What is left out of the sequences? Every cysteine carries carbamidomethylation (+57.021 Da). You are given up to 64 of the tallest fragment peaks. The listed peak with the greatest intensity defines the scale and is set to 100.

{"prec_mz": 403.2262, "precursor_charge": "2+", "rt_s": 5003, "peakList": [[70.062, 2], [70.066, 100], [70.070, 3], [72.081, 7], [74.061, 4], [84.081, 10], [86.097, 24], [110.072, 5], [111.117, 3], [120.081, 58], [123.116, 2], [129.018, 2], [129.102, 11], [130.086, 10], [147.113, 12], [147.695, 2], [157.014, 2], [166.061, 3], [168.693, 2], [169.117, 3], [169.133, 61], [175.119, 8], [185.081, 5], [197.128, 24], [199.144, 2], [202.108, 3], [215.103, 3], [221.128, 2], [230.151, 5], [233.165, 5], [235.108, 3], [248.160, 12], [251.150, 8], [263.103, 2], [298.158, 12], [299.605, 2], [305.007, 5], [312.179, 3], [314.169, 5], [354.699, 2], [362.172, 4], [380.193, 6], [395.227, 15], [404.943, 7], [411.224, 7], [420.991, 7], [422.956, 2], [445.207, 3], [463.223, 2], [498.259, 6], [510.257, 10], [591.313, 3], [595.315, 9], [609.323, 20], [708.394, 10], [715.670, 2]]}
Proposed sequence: PVVDFTK (firm)
Mods: none | Formula: C38H60N8O11 | Calculated monoisotopic mass: 804.4382 Da | Error: -0.4 ppm | Share of listed intensity explained: 73% | Cleavages seen: 6 of 6 | Precursor neutral mass: 804.438 Da | Specificity: one end was not made by the enzyme | Order not shown by the fragments: none
Labelled peaks:
ion	m/z
y1+	147.11
y2+	248.16
y3+	395.23
y4+	510.26
y5+	609.32
y6+	708.39
y6++	354.70
b2+	197.13
b4+	411.22
y1-H2O+	129.10
y1-NH3+	130.09
y2-H2O+	230.15
y5-H2O+	591.31
a2+	169.13
int(VV)	199.14
int(VD)	215.10
int(DF-CO)	235.11
int(DF)	263.10
int(VVD)	314.17
int(VDF)	362.17
imm. P	70.07
imm. V	72.08
imm. T	74.06
imm. K-NH3	84.08
imm. F	120.08

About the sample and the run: The digest was prepared with trypsin. Acquired on Q Exactive HF-X with HCD.